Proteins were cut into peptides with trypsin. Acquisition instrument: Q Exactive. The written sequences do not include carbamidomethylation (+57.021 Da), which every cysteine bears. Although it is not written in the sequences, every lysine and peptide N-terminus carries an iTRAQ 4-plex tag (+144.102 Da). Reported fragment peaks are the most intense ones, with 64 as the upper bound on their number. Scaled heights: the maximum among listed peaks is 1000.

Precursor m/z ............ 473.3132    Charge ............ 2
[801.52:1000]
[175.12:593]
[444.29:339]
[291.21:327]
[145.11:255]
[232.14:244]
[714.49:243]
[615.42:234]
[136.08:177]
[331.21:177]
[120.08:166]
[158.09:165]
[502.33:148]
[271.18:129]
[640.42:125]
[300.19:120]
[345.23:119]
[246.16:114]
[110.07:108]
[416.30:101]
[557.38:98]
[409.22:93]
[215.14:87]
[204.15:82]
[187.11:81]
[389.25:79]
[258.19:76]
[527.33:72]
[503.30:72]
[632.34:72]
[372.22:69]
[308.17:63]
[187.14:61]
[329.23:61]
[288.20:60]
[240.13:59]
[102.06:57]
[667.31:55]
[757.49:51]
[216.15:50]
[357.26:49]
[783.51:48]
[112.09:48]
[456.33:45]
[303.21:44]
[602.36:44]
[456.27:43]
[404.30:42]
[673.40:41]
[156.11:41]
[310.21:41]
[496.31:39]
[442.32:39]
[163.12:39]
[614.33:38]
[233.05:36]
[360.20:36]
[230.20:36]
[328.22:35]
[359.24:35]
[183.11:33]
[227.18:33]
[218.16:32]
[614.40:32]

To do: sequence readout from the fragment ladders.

With m/z 473.3132 and charge 2+, the precursor has a neutral mass of 944.612 Da.

y-ion series, C-terminus onward, starting at 19.018 (water plus a proton):
y1 175.12: +156.10 = R
y2 288.20: +113.08 = L/I
y3 389.25: +101.05 = T
y4 502.33: +113.08 = L/I
y5 615.42: +113.09 = L/I
y6 714.49: +99.07 = V
Delta mass, final y ion to intact peptide (MH+): 231.13 = S with the terminal +144.10

b series, N-terminal residue first, counted from a proton (1.007):
b1 232.14: +231.13 = S with the terminal +144.10
b2 331.21: +99.07 = V
b3 444.29: +113.08 = L/I
b4 557.38: +113.09 = L/I
Delta (MH+ - H2O - last b): 370.23 = residues not identified by this step

So the match is SVLLTLR, and its mass works out to 944.614 Da. Note that the steps do not separate L from I.

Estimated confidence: confident
Labelled peaks: 112.09 -> imm(R-NH3); 145.11 -> tag ion; 158.09 -> y(1)-NH3; 175.12 -> y(1); 187.14 -> int LT-CO; 204.15 -> a(1); 215.14 -> int LT; 227.18 -> int LL; 232.14 -> b(1); 271.18 -> y(2)-NH3; 288.20 -> y(2); 303.21 -> a(2); 310.21 -> int LLT-H2O; 328.22 -> int LLT; 331.21 -> b(2); 372.22 -> y(3)-NH3; 389.25 -> y(3); 416.30 -> a(3); 444.29 -> b(3); 502.33 -> y(4); 557.38 -> b(4); 615.42 -> y(5); 640.42 -> b(5)-H2O; 714.49 -> y(6)